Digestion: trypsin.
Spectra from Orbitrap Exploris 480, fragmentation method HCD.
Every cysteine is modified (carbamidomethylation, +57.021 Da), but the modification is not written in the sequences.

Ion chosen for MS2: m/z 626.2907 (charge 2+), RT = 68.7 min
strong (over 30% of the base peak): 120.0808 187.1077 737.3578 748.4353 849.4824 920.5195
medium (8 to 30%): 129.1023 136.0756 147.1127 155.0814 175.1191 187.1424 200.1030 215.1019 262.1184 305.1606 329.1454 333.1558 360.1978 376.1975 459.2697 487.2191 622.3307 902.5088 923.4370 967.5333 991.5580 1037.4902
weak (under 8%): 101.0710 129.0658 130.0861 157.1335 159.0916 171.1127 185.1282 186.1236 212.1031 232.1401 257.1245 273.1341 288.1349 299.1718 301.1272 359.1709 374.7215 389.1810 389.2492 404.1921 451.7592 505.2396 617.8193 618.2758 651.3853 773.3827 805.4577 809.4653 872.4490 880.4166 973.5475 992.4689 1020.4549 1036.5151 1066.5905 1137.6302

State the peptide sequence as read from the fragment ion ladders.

The uncharged mass of the precursor at m/z 626.2907 (2+) is 1250.567 Da.

The y-ion series, read from the C-terminus, with a start of 19.018 (water plus a proton):
y1 175.1191: +156.1013 = R
y2 232.1401: +57.0210 = G
y3 360.1978: +128.0577 = Q
y4 459.2697: +99.0719 = V
y5 622.3307: +163.0610 = Y
y6 737.3578: +115.0271 = D
y7 923.4370: +186.0792 = W
y8 1037.4902: +114.0532 = N
Intact peptide (MH+) less the final y ion: 214.08 = maybe D + V; order not shown

The b series is read from the N-terminus and starts from a proton (1.007):
b2 215.1019: +214.0946 = maybe D + V; order not shown
b3 329.1454: +114.0435 = N

Sequence with mass gaps: <214.0946>NWDYVQGR.

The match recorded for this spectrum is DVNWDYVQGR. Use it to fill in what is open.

DV accounts for the 214.0946 gap (calc. 214.095).
Calculated mass 1250.568 Da; observed 1250.567 Da.

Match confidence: almost certain, 99%
Assigned peaks:
a2: 187.1077
y6: 737.3578
y8: 1037.4902
y5: 622.3307
y7: 923.4370
immonium Y: 136.0756
b2: 215.1019
b3: 329.1454
y3: 360.1978
y4: 459.2697
y1: 175.1191
y2: 232.1401
immonium Q: 101.0710
immonium W: 159.0916
Looks chimeric with: GGFAATPYVITR (2+), giving b3 262.1184, b4 333.1558, y3 389.2492, b5 404.1921, b6 505.2396, y5 651.3853, y6 748.4353, y7 849.4824, y8 920.5195, y9 991.5580